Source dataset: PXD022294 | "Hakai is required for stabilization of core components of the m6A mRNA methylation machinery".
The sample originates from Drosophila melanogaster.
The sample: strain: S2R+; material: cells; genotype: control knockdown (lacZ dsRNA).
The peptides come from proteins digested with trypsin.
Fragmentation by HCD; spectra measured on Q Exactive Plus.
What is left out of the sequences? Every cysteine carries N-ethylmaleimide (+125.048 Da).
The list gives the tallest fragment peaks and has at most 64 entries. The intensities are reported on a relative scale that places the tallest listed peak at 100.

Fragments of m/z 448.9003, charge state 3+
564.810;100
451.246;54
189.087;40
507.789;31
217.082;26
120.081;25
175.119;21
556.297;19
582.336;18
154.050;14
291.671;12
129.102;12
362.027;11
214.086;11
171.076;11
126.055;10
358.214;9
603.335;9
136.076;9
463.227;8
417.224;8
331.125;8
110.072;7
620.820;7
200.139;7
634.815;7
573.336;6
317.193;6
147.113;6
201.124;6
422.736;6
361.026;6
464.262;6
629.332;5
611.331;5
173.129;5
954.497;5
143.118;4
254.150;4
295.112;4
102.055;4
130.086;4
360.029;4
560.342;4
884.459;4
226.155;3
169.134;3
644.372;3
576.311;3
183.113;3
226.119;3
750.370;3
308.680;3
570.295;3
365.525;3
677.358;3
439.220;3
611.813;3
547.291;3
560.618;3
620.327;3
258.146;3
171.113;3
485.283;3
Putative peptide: SENLGEVLRGDR [confident, 99%]
Mods: none
Elemental formula: C54H93N19O21
Backbone bonds with an ion: 8 of 11
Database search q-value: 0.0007
From protein: Transmembrane 9 superfamily member (TM9SF4, Q9V3N6)
Organism: Drosophila melanogaster
Observed mass: 1343.679 Da
Fragment ions:
564.810 y10^2+
451.246 y8^2+
189.087 a2
507.789 y9^2+
217.082 b2
175.119 y1
556.297 y10-NH3^2+
358.214 y6^2+
331.125 b3
620.820 y11-NH3^2+
422.736 y7^2+
629.332 y11^2+
143.118 int. LG-CO
102.055 imm E
884.459 y8-NH3
308.680 y5^2+
620.327 y11-H2O^2+
171.113 int. LG